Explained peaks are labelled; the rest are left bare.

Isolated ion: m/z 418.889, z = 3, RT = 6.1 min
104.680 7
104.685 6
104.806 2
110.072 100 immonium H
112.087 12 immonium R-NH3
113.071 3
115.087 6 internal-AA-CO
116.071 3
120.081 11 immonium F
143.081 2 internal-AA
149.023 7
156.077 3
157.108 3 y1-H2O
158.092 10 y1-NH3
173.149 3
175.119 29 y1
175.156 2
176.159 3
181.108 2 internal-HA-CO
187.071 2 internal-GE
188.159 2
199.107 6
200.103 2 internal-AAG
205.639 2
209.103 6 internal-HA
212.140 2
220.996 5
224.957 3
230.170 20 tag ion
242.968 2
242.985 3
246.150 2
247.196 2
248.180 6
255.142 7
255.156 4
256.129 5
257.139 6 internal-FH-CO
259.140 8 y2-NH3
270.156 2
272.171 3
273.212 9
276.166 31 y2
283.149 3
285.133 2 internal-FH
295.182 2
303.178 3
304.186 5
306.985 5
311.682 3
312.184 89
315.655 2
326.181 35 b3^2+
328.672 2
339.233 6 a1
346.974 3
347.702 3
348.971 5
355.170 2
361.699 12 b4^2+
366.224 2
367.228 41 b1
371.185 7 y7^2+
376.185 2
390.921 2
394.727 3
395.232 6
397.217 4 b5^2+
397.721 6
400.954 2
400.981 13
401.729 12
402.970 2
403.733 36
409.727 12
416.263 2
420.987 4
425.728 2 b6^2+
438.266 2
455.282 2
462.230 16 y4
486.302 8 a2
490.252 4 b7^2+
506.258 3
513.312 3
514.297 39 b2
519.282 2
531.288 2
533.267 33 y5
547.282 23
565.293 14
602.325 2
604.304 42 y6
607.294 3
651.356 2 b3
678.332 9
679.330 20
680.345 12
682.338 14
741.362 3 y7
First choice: [+229.1629]-HFHAAGETR, 99%
Mods: a TMT 6/10/11-plex tag on the N-terminus
Chemical formula: C52[13C]4H84N17[15N]O15
Explained intensity: 53%
Backbone bonds with an ion: 8 of 8
Protein match: tRNA (N6-threonylcarbamoyladenosine(37)-N6)-methyltransferase TrmO (tsaA, A0A6P1ZCM4)
Protein positions: 59-67
Species: Oceanidesulfovibrio marinus

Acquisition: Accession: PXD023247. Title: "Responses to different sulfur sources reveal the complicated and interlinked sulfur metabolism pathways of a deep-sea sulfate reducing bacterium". Derived from Oceanidesulfovibrio marinus. The sample: run type: fraction series; strain: CS1; material: cells. The digestion used trypsin. Acquired on Q Exactive Plus with HCD.